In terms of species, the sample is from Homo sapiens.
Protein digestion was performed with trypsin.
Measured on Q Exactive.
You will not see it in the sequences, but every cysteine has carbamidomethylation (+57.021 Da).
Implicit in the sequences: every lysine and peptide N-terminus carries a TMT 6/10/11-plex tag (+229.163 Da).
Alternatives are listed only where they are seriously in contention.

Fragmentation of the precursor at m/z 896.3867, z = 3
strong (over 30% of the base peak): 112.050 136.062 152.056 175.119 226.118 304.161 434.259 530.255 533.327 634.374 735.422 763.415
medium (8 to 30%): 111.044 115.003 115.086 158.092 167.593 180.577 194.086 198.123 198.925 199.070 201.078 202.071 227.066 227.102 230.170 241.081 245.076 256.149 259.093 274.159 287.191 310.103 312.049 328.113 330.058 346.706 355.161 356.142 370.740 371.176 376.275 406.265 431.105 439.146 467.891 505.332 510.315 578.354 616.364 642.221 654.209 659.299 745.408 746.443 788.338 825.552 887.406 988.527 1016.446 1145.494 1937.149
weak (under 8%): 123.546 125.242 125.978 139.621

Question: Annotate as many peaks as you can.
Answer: y1-NH3 158.092 | y1 175.119 | int PQ-CO 198.123 | int PQ 226.118 | int EP 227.102 | cleaved tag 230.170 | int EE-H2O 241.081 | int EE 259.093 | b1 287.191 | y2 304.161 | int EPQ 355.161 | int EEP 356.142 | a2 406.265 | b2 434.259 | a3 505.332 | y4 530.255 | b3 533.327 | b4-H2O 616.364 | b4 634.374 | y5 659.299 | a5 735.422 | b5-H2O 745.408 | b5 763.415 | y6 788.338 | y7 887.406 | b7 988.527 | y8 1016.446 | y9 1145.494

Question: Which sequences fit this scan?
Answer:
- GFVTEPQEES[+79.9663]EEEVEEPEER [99%]